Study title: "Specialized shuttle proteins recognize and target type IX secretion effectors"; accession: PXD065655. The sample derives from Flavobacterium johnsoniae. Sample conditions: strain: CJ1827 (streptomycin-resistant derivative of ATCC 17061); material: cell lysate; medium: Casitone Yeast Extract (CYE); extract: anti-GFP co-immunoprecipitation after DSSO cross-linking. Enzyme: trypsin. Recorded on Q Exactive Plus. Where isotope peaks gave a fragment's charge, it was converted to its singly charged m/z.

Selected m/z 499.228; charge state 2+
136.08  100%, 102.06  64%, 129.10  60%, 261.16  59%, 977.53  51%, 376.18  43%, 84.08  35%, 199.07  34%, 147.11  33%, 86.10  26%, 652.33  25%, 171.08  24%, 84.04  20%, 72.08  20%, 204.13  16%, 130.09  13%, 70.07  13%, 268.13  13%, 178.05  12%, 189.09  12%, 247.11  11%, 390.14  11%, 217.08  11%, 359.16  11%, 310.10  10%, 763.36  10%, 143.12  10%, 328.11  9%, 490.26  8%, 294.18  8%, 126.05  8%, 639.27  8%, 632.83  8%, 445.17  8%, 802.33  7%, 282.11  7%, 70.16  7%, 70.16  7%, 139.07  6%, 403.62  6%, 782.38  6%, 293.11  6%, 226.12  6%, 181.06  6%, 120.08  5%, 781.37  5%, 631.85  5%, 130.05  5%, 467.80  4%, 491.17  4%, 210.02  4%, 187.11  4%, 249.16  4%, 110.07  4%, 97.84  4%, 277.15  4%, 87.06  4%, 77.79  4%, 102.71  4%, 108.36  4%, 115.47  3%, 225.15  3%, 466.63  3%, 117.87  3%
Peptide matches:
1. ESEYIDNK - confident, 99%
Modifications: none
Explained intensity: 62%
Bonds covered: 5 of 7
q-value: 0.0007
Measured neutral mass: 996.441 Da
Marked peaks: {"136.08": "Y immonium", "102.06": "a1", "129.10": "y1-H2O", "261.16": "y2", "376.18": "y3", "84.08": "K-NH3 immonium", "199.07": "b2-H2O", "147.11": "y1", "86.10": "L/I immonium", "652.33": "y5", "84.04": "E-H2O immonium", "130.09": "y1-NH3", "189.09": "a2", "217.08": "b2", "359.16": "y3-NH3", "763.36": "y6-H2O", "328.11": "b3-H2O", "293.11": "int(EY)", "781.37": "y6", "491.17": "b4-H2O", "249.16": "int(YI-CO)", "277.15": "int(YI)", "87.06": "N immonium"}